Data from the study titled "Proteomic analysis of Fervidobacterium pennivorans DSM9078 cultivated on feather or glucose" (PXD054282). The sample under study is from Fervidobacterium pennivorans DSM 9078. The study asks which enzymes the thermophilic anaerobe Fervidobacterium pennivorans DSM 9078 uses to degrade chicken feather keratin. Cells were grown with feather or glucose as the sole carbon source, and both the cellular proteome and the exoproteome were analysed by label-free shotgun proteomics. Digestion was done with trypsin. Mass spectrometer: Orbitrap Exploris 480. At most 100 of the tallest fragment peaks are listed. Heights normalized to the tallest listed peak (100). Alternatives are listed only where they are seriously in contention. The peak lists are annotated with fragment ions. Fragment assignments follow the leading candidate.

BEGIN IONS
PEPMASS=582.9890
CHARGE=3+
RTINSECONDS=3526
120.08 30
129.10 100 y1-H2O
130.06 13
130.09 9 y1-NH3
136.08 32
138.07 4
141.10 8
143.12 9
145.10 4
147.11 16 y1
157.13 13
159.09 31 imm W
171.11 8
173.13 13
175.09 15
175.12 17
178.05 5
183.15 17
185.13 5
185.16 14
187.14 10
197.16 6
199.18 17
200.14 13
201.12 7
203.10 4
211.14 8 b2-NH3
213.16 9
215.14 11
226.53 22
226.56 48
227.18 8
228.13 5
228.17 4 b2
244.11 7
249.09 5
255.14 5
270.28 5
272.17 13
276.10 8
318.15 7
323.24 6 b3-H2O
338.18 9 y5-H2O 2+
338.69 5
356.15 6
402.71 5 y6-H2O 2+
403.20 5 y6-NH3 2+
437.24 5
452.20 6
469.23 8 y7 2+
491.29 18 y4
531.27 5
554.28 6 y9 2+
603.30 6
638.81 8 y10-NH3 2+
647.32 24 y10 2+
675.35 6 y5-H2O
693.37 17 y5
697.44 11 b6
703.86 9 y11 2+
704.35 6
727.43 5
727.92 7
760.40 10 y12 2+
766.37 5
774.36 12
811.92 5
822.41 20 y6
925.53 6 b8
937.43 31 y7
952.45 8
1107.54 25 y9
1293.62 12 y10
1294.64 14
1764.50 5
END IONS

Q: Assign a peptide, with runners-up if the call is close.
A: KVIIWGIDEW[Oxidation]STRK (prob. 0.90)

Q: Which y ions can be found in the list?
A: y1, y4, y5, y6, y7, y9, y10, y11 and y12.